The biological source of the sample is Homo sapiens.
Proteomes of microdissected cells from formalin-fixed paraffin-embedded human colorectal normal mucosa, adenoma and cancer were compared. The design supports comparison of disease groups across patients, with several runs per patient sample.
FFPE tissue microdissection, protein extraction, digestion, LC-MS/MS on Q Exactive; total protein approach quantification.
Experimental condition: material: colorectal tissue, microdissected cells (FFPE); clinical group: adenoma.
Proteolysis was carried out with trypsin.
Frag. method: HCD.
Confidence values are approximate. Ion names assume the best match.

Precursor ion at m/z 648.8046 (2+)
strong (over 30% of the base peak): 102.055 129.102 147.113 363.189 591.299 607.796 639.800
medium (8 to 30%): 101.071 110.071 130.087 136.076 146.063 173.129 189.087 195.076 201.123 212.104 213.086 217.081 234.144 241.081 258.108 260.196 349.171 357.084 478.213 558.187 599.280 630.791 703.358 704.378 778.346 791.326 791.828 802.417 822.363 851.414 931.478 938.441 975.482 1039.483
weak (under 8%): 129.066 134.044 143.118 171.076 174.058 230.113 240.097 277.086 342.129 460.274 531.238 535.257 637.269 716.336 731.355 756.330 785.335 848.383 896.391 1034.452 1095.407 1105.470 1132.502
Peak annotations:
p-H2O++: 639.800
y1-H2O: 129.102
y1: 147.113
y5: 591.299
y3: 363.189
imm(E): 102.055
y6: 704.378
y1-NH3: 130.087
y4: 478.213
y8: 938.441
b2: 258.108
b2-NH3: 241.081
y9: 1039.483
a1: 101.071
y7: 851.414
a2: 230.113
b3-NH3: 342.129
b2-H2O: 240.097
b10-H2O: 1132.502
Interpretation: QETSM[+15.9949]ILDSEK
Match confidence: 99%
Modifications: oxidation on M5; Elemental formula: C52H89N13O23S; Calculated mass: 1295.5915 Da; Mass error: +2.4 ppm; Bond coverage: 8 of 10; Protein: Transport and Golgi organization protein 1 homolog (MIA3, Q5JRA6); Position in protein: 780-790; Species: Homo sapiens; Neutral mass: 1295.595 Da; Residues the ladder does not order: Q1-E2, S9-E10